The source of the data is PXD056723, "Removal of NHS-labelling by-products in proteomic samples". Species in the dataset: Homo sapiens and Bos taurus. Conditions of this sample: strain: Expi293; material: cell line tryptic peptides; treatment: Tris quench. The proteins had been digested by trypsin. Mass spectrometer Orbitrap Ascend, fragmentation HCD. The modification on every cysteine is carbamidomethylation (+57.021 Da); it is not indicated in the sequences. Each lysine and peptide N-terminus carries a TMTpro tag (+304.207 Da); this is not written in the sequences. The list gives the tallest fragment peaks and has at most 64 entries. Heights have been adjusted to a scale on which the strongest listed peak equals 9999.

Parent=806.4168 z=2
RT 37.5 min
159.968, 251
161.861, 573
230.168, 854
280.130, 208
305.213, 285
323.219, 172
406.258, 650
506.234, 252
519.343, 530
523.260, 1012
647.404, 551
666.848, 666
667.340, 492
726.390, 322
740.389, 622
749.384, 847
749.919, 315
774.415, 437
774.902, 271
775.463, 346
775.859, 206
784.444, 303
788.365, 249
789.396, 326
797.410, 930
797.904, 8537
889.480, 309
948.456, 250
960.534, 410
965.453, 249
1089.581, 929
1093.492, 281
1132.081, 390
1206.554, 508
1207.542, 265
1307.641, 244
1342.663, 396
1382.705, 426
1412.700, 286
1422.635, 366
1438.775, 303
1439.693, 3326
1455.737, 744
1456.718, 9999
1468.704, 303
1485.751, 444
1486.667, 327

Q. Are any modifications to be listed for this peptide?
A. No modifications to list.

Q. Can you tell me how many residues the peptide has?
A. It contains 11 residues.

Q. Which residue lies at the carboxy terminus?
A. N = asparagine.

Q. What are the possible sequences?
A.
* TLQQNAESRFN, probability 99%

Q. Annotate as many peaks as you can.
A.
mz,ion
280.130,y2
523.260,y4
965.453,y8
1093.492,y9
406.258,b1
519.343,b2
647.404,b3
775.463,b4
960.534,b6
1089.581,b7
740.389,b10++
506.234,y4-NH3
797.410,parent-H2O++
797.904,parent-NH3++
305.213,cleaved tag

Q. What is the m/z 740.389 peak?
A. At m/z 740.389: b10++, corresponding to the first 10 residues (TLQQNAESRF), charge 2+.

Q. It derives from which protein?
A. BAG family molecular chaperone regulator 2 (BAG2, O95816, Homo sapiens), residues 201 to 211.

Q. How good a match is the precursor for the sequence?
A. From the calculated m/z, 806.4241, an error of -9.1 ppm follows.

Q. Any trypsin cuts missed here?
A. 1, on the C-terminal side of R9.